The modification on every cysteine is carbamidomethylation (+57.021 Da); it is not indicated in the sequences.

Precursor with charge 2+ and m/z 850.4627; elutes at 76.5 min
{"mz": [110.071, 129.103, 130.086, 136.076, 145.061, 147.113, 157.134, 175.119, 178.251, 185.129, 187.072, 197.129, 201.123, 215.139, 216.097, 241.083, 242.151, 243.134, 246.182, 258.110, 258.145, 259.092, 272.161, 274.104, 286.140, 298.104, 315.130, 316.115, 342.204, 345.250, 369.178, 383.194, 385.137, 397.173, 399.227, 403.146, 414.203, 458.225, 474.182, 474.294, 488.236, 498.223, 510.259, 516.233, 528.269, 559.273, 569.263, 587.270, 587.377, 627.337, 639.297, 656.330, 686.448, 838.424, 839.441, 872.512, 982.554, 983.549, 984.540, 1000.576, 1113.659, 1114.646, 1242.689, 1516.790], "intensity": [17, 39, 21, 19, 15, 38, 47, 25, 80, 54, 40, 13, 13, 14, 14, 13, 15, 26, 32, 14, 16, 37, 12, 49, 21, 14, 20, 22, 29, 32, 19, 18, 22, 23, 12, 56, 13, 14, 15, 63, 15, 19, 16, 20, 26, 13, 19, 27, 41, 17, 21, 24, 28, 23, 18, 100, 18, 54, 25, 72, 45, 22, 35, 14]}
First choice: LASGEEIQGEVIEVVK
Est. probability: 99%
Runners-up: none close
Formula: C74H126N18O27; Calculated monoisotopic mass: 1698.9040 Da; Precursor error: +4.0 ppm; Explained intensity: 68%; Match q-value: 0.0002; Specificity: one end was not made by the enzyme; Order taken from the database: L1-A2, G4-E5, G9-E10
Peak assignments: 872.512 is y8; 1000.576 is y9; 474.294 is y4; 403.146 is int SGEE; 983.549 is y9-NH3; 185.129 is b2; 274.104 is int SGE; 157.134 is a2; 1113.659 is y10; 587.377 is y5; 187.072 is int GE; 129.103 is y1-H2O; 147.113 is y1; 259.092 is int EE; 1242.689 is y11; 345.250 is y3; 246.182 is y2; 342.204 is int EVI; 686.448 is y6; 587.270 is b6; 243.134 is int EI; 316.115 is int GEE; 286.140 is int GEV; 130.086 is y1-NH3; 315.130 is int QGE; 569.263 is b6-H2O; 982.554 is y9-H2O; 145.061 is int SG; 242.151 is int IQ; 458.225 is b5; 216.097 is int ASG; 298.104 is int GEE-H2O; 215.139 is int EI-CO; 559.273 is a6; 241.083 is int EE-H2O; 272.161 is b3; 399.227 is int GEVI

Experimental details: The analysed material came from Moorella thermoacetica ATCC 39073. Proteomics of the Moorella thermoacetica-CdS photosynthetic biohybrid system, aiming to clarify electron transport, CO2 fixation and energy production. Sample details: strain: ATCC 39073. Digest: trypsin. Note that the data were acquired on Orbitrap Fusion Lumos with HCD fragmentation.